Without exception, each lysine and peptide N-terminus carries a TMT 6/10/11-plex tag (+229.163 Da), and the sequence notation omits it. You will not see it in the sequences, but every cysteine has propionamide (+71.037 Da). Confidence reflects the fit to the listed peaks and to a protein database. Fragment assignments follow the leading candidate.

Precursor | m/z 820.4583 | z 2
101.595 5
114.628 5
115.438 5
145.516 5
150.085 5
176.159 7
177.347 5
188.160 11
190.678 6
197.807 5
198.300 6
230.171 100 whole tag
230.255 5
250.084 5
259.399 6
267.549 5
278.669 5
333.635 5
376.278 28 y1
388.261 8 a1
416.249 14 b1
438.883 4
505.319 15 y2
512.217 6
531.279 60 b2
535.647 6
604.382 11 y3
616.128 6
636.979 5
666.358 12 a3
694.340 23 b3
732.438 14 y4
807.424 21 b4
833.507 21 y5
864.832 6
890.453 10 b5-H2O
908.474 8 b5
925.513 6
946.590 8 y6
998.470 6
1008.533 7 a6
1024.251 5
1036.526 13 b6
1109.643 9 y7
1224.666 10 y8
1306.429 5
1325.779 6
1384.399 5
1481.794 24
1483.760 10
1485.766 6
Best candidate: WDYLTQVEK
Estimated confidence: 0.99
Chemical formula: C71[13C]8H120N14[15N]2O21 | Monoisotopic mass: 1638.9023 Da | Explained intensity: 66% | Bond coverage: 8 of 8 | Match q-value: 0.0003 | Stretches of unproven order: none

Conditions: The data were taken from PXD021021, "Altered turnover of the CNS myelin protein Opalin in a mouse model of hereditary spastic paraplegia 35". The sample derives from Mus musculus. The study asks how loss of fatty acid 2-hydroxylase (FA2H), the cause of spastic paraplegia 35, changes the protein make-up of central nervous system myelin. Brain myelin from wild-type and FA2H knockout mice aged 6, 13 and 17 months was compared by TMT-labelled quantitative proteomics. The proteins were cleaved with trypsin. The mass spectrometer used for acquisition was LTQ Orbitrap Velos. Fragment m/z values are singly charged equivalents where a charge could be assigned, and as recorded otherwise.